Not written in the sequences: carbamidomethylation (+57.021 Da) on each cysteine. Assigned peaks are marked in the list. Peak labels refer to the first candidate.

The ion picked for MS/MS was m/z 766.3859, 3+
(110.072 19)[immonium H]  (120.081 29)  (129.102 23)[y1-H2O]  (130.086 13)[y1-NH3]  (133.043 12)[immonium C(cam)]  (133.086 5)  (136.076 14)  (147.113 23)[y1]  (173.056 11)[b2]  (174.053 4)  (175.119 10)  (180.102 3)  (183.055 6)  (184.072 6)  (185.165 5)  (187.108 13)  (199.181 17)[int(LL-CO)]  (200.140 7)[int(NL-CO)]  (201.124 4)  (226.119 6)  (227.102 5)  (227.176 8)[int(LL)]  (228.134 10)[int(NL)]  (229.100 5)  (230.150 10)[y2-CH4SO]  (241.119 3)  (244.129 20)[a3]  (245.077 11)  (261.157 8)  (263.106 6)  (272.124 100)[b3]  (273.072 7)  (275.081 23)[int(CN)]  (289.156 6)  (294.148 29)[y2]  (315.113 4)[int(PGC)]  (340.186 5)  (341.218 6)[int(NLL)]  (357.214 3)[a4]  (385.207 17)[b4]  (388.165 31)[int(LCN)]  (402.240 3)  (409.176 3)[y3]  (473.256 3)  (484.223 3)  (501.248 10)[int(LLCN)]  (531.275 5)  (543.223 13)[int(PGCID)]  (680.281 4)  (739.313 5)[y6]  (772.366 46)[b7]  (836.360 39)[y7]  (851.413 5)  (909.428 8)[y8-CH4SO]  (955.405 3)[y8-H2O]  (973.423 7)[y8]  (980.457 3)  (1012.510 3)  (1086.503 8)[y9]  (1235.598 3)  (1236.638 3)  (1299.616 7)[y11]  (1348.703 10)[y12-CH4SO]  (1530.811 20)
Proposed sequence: DGVLLCNLLNVLHPGCIDM[+15.9949]K [99%]
Monoisotopic mass: 2296.1378 Da
Precursor error: -0.8 ppm
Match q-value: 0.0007

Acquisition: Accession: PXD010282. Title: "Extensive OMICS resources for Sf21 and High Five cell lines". Species in the dataset: Spodoptera frugiperda and Trichoplusia ni. Sample details: strain: Sf21; material: cells; extract: tryptic peptides, high pH reversed-phase prefractionated; method: MaxQuant Andromeda peak list, HCD FTMS. The protein sample was treated with trypsin for digestion. Fragment peaks have been charge-reduced to 1+ wherever their charge could be determined.